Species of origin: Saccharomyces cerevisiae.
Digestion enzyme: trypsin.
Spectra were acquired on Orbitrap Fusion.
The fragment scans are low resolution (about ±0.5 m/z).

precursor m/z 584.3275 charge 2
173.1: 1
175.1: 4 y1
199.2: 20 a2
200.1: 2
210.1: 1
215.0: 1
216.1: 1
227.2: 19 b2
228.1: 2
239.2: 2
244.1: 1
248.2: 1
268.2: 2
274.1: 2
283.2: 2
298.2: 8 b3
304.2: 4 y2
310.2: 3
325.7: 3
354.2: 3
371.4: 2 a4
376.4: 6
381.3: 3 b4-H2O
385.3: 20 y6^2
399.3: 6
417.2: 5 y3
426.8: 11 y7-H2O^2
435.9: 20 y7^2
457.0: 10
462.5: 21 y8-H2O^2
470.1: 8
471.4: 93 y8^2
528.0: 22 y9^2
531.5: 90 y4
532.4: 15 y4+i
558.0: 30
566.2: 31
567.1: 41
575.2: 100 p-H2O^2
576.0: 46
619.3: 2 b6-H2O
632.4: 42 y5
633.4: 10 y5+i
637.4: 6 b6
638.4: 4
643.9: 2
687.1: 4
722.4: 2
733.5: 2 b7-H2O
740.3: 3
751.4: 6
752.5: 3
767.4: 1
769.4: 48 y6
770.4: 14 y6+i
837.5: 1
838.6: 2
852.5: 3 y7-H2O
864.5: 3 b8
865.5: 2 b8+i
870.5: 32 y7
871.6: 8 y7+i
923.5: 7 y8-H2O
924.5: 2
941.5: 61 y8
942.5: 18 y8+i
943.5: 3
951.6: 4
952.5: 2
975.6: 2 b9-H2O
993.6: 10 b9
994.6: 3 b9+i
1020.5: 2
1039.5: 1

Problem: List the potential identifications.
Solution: LIATHTNLER [99%]